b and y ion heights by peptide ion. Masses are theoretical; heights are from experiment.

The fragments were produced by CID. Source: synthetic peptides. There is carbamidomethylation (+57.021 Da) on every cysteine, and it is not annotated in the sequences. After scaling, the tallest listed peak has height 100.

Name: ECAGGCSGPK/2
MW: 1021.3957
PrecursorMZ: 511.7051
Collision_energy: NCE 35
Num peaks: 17
147.1128 1 y1
244.1656 19 y2
290.0805 10 b2
301.1870 21 y3
303.1392 1 y6^2
361.1176 4 b3
367.1685 21 y8^2
388.2191 36 y4
447.1838 6 y9^2
475.1606 10 b5
548.2497 35 y5
605.2712 46 y6
635.1912 5 b6
662.2927 100 y7
722.2233 1 b7
733.3298 68 y8
893.3604 1 y9

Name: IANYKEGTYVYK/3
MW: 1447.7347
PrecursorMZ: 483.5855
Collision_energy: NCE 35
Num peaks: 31
147.1128 1 y1
185.1284 9 b2
286.6576 1 y4^2
295.6685 1 b5^2
299.1714 1 b3
310.1761 1 y2
337.1814 1 y5^2
360.1898 1 b6^2
365.6921 1 y6^2
388.7005 1 b7^2
409.2445 2 y3
430.2134 1 y7^2
462.2347 1 b4
494.2609 2 y8^2
520.7560 1 b9^2
570.2902 1 b10^2
572.3079 2 y4
575.7926 7 y9^2
590.3297 1 b5
632.8140 100 y10^2
651.8219 1 b11^2
668.3326 58 y11^2
673.3555 2 y5
719.3723 1 b6
730.3770 1 y6
776.3937 1 b7
859.4196 2 y7
877.4414 1 b8
987.5146 1 y8
1040.5048 1 b9
1139.5731 1 b10

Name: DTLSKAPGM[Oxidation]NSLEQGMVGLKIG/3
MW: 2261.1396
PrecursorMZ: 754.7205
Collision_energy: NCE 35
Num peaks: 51
217.0819 1 b2
244.1656 1 y5^2
273.1501 1 b5^2
317.2183 12 y3
330.1660 1 b3
357.1951 3 b7^2
359.2200 1 y7^2
417.1980 6 b4
430.3024 3 y4
451.7600 1 y9^2
459.2235 1 b9^2
487.3239 10 y5
516.2449 3 b10^2
516.2813 3 y10^2
545.2930 3 b5
572.8234 2 y11^2
586.3923 8 y6
616.3030 9 b12^2
616.3301 9 b6
616.3394 9 y12^2
673.3608 7 y13^2
680.8243 18 b13^2
744.8536 5 b14^2
746.8785 2 y14^2
770.4043 2 b8
773.3643 1 b15^2
774.4542 5 y8
775.3893 2 y15^2
823.9156 4 y16^2
838.8846 11 b16^2
859.4342 3 y17^2
888.4188 16 b17^2
902.5128 4 y9
916.9295 13 b18^2
917.4397 10 b9
923.4817 5 y18^2
966.9977 14 y19^2
973.4715 100 b19^2
1023.5397 8 y20^2
1031.4827 3 b10
1031.5554 3 y10
1037.5190 95 b20^2
1118.5146 1 b11
1144.6394 1 y11
1231.5988 1 b12
1231.6715 1 y12
1345.7144 1 y13
1360.6414 1 b13
1488.6998 1 b14
1676.7618 1 b16
1775.8302 1 b17

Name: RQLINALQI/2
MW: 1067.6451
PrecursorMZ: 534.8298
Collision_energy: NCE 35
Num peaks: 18
260.1605 15 y2
285.1670 1 b2
313.1927 2 b5^2
348.7112 14 b6^2
373.2445 4 y3
398.2510 2 b3
405.2532 61 b7^2
444.2816 2 y4
469.2825 100 b8^2
511.3351 13 b4
558.3246 5 y5
625.3780 6 b5
671.4086 1 y6
696.4152 21 b6
784.4927 1 y7
809.4992 41 b7
912.5513 1 y8
937.5578 8 b8

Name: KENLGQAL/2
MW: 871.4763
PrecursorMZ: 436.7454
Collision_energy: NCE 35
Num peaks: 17
132.1019 20 y1
203.1390 41 y2
243.1396 1 b4^2
258.1448 3 b2
271.6503 1 b5^2
331.1976 6 y3
335.6796 8 b6^2
371.1981 71 b7^2
372.1878 13 b3
388.2191 33 y4
485.2718 45 b4
501.3031 11 y5
542.2933 10 b5
615.3461 9 y6
670.3519 85 b6
741.3890 100 b7
744.3887 2 y7

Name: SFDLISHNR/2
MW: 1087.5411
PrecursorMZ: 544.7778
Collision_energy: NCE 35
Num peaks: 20
175.1190 2 y1
235.1077 9 b2
257.1300 1 y4^2
289.1619 9 y2
313.6721 4 y5^2
350.1347 49 b3
370.2141 10 y6^2
426.2208 18 y3
427.7276 29 y7^2
463.2187 24 b4
501.2618 8 y8^2
513.2528 100 y4
576.3028 6 b5
626.3369 56 y5
663.3348 2 b6
739.4210 17 y6
800.3937 4 b7
854.4479 25 y7
914.4366 2 b8
1001.5163 1 y8

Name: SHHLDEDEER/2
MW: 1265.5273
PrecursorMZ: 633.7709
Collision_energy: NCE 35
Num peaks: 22
225.0982 30 b2
304.1616 14 y2
339.1405 1 y5^2
360.1590 2 b6^2
362.1571 9 b3
396.6540 1 y6^2
417.6725 2 b7^2
433.2041 11 y3
475.2412 9 b4
482.1938 3 b8^2
521.7255 69 y8^2
548.2311 12 y4
590.2549 25 y9^2
590.2681 25 b5
677.2737 17 y5
719.3107 4 b6
792.3006 31 y6
834.3376 12 b7
905.3847 48 y7
963.3802 15 b8
1042.4436 100 y8
1092.4229 15 b9

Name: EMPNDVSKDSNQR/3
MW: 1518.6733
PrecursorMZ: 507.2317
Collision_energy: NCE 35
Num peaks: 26
152.0924 1 y2^2
175.1190 1 y1
209.1139 1 y3^2
252.6299 2 y4^2
261.0904 4 b2
303.1775 2 y2
310.1433 1 y5^2
374.1908 4 y6^2
417.7068 33 y7^2
451.2078 1 b8^2
467.2411 16 y8^2
472.1860 2 b4
504.2525 1 y4
524.7545 7 y9^2
552.2373 1 b10^2
581.7760 6 y10^2
587.2130 1 b5
609.2588 1 b11^2
619.2794 4 y5
630.3024 100 y11^2
686.2814 2 b6
695.8226 1 y12^2
747.3744 1 y6
773.3134 1 b7
834.4064 1 y7
901.4084 1 b8

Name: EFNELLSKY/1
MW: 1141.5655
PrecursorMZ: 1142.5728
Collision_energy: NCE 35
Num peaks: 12
391.1612 22 b3
397.2082 15 y3
510.2922 41 y4
520.2038 23 b4
623.3763 30 y5
633.2878 74 b5
746.3719 100 b6
752.4189 16 y6
833.4039 67 b7
866.4618 23 y7
961.4989 51 b8
1013.5302 27 y8

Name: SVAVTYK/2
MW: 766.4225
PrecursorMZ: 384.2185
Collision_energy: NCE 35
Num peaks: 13
147.1128 2 y1
187.1077 28 b2
258.1448 7 b3
291.1683 1 y5^2
310.1761 3 y2
340.7025 3 y6^2
357.2133 7 b4
411.2238 8 y3
458.2609 2 b5
510.2922 10 y4
581.3293 100 y5
621.3243 3 b6
680.3978 1 y6

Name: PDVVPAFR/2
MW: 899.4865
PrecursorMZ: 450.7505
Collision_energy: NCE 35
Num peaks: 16
175.1190 1 y1
213.0870 24 b2
245.6423 1 y4^2
295.1765 1 y5^2
312.1554 35 b3
322.1874 1 y2
393.2245 4 y3
402.2242 1 y7^2
411.2238 41 b4
490.2773 100 y4
508.2766 1 b5
579.3137 1 b6
589.3456 31 y5
688.4141 34 y6
726.3821 1 b7
803.4410 10 y7

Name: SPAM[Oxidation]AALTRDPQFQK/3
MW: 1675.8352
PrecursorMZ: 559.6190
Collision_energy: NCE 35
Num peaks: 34
185.0921 8 b2
211.6235 1 y3^2
256.1292 9 b3
275.1714 2 y2
324.1792 2 y5^2
403.1646 6 b4
422.2398 4 y3
458.2395 6 b9^2
459.7432 4 y7^2
474.2017 10 b5
510.2671 13 y8^2
515.7529 67 b10^2
545.2388 5 b6
550.2984 14 y4
566.8091 6 y9^2
602.3276 30 y10^2
628.3086 13 b12^2
637.8462 42 y11^2
647.3511 57 y5
658.3229 3 b7
701.8428 6 b13^2
711.3639 70 y12^2
746.8824 100 y13^2
759.3705 2 b8
762.3781 3 y6
795.4089 5 y14^2
915.4717 1 b9
1019.5269 1 y8
1030.4987 1 b10
1127.5514 1 b11
1132.6110 1 y9
1255.6100 1 b12
1274.6852 1 y11
1402.6783 1 b13

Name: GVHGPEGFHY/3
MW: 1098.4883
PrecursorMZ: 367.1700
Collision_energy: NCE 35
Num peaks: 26
157.0972 3 b2
176.0924 1 b4^2
182.0812 15 y1
224.6188 14 b5^2
233.6079 3 y3^2
262.1186 18 y4^2
289.1401 22 b6^2
294.1561 6 b3
317.6508 7 b7^2
319.1401 7 y2
326.6399 1 y5^2
351.1775 7 b4
375.1663 1 y6^2
391.1850 1 b8^2
403.6770 4 y7^2
448.2303 3 b5
459.7145 41 b9^2
466.2085 13 y3
472.2065 24 y8^2
521.7407 1 y9^2
523.2300 100 y4
577.2729 8 b6
634.2944 14 b7
652.2725 4 y5
781.3628 1 b8
806.3468 1 y7

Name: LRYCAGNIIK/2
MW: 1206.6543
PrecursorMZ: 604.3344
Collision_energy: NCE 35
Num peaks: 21
260.1969 14 y2
270.1924 6 b2
373.2809 5 y3
388.2102 1 y7^2
418.1976 14 b7^2
433.2558 1 b3
469.7419 2 y8^2
474.7396 30 b8^2
487.3239 3 y4
531.2817 2 b9^2
544.3453 7 y5
547.7924 35 y9^2
593.2864 5 b4
615.3824 5 y6
664.3235 7 b5
721.3450 6 b6
775.4131 2 y7
835.3879 42 b7
938.4764 17 y8
948.4720 100 b8
1061.5560 73 b9